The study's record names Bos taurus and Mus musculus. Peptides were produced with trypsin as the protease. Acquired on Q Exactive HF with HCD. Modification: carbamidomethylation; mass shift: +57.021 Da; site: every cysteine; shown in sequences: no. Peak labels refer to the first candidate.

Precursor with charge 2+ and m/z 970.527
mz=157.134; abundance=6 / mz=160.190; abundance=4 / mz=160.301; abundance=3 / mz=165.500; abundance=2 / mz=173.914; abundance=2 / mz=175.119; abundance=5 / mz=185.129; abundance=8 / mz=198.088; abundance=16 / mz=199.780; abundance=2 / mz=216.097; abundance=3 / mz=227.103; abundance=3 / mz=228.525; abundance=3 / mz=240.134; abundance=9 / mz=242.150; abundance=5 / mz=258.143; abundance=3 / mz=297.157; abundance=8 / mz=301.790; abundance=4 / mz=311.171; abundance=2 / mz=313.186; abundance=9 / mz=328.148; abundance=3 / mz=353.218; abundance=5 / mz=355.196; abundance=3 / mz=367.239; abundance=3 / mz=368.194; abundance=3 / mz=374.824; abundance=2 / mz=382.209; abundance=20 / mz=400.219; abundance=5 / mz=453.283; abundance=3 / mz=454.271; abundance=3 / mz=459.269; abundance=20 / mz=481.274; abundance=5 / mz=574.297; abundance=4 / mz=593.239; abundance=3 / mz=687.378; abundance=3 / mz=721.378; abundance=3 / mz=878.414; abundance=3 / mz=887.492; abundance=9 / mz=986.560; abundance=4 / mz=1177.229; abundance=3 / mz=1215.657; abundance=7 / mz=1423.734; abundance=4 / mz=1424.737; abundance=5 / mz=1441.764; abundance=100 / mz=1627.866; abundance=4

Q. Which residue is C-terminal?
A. R (arginine).

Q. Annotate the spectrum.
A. [(157.134, "a2"), (175.119, "y1"), (185.129, "b2"), (198.088, "QS-H2O internal"), (216.097, "QS internal"), (227.103, "PE internal"), (242.150, "LQ internal"), (313.186, "b3"), (328.148, "PET internal"), (382.209, "b4-H2O"), (400.219, "b4"), (459.269, "y4"), (481.274, "b5-H2O"), (574.297, "y5"), (687.378, "y6"), (887.492, "y8"), (986.560, "y9"), (1424.737, "y13-NH3"), (1441.764, "y13"), (1627.866, "y15")]

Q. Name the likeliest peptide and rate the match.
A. ALQSVPETQVSILDNGLR - confident